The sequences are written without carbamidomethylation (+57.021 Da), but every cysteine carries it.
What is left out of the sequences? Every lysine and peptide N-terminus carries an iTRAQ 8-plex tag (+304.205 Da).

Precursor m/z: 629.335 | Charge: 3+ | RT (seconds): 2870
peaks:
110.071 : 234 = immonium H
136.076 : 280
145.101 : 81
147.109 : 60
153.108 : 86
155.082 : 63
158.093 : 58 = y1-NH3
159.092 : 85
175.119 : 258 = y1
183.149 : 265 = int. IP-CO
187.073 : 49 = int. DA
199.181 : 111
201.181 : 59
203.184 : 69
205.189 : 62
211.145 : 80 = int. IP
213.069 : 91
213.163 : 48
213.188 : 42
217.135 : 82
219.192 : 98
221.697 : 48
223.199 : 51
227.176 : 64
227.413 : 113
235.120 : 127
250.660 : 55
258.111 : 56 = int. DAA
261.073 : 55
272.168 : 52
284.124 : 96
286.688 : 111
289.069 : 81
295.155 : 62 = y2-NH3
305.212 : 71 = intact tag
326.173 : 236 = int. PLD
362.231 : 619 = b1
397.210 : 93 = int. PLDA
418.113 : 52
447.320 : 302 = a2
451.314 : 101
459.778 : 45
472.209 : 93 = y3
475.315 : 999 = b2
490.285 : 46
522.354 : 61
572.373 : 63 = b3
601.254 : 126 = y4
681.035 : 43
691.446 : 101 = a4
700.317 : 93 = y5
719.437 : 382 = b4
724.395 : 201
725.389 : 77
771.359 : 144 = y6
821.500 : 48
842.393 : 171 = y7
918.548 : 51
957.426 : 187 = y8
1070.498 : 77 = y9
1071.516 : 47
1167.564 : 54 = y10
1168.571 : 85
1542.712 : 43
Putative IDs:
  GIPFPLDAAVECHR, probability 99%
Modified residues: only the fixed ones | Elemental formula: C77[13C]7H132N23[15N]O23S | Theoretical neutral mass: 1884.9823 Da | Share of listed intensity explained: 61% | Neutral mass: 1884.983 Da | Specificity: one end was not made by the enzyme

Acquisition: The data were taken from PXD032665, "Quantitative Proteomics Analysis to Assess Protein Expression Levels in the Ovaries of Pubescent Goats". Derived from Capra hircus. Conditions of this sample: strain: Anhui white goat; material: ovary; itraq mix: prepubertal and pubertal ovaries. Digestion of the proteins employed trypsin. What were the spectra measured on? Q Exactive HF.